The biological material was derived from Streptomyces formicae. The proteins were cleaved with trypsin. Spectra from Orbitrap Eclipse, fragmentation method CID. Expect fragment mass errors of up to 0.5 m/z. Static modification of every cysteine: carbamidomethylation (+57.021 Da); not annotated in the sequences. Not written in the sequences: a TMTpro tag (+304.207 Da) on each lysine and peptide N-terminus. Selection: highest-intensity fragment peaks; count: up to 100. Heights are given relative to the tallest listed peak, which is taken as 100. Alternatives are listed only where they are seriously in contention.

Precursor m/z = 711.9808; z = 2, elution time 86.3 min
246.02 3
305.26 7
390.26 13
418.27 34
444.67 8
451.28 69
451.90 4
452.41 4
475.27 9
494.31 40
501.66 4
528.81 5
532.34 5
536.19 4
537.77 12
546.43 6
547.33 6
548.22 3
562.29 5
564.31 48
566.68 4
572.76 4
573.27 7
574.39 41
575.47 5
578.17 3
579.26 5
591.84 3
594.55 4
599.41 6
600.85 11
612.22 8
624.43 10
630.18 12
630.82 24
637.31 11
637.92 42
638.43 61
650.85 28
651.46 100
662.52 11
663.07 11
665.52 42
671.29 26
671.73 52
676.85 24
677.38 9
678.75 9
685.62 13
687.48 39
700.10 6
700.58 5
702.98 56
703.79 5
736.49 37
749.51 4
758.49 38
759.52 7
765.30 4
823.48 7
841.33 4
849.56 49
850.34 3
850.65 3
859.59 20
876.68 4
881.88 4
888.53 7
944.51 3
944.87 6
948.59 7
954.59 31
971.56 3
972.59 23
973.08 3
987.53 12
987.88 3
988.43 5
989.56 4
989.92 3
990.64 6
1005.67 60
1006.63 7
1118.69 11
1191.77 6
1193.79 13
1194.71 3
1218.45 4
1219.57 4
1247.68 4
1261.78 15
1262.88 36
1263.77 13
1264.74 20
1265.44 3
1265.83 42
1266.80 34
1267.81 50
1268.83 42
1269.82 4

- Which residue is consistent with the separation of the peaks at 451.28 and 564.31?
  That is a gap of 113.03, so it matches leucine or isoleucine (L/I) (residue mass 113.08).

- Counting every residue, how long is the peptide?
  It has 8 residues.

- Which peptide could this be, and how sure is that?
  LGVLATIK 99%

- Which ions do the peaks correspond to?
  390.26 is a1 | 418.27 is b1 | 451.28 is y1 | 475.27 is b2 | 564.31 is y2 | 574.39 is b3 | 575.47 is b3 M+1 | 665.52 is y3 | 687.48 is b4 | 702.98 is precursor-H2O++ | 736.49 is y4 | 758.49 is b5 | 759.52 is b5 M+1 | 849.56 is y5 | 859.59 is b6 | 948.59 is y6 | 954.59 is b7-H2O | 972.59 is b7 | 1005.67 is y7 | 1006.63 is y7 M+1

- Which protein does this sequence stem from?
  Pyridoxine 5'-phosphate oxidase (KY5_6820, A0A291QJU4), residues 17 to 24.

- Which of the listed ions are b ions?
  b1, b2, b3, b4, b5, b6 and b7.

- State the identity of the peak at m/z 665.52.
  m/z 665.52 is assigned as y3, that is, the last 3 residues (TIK), charge 1+.

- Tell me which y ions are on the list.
  y1, y2, y3, y4, y5, y6 and y7.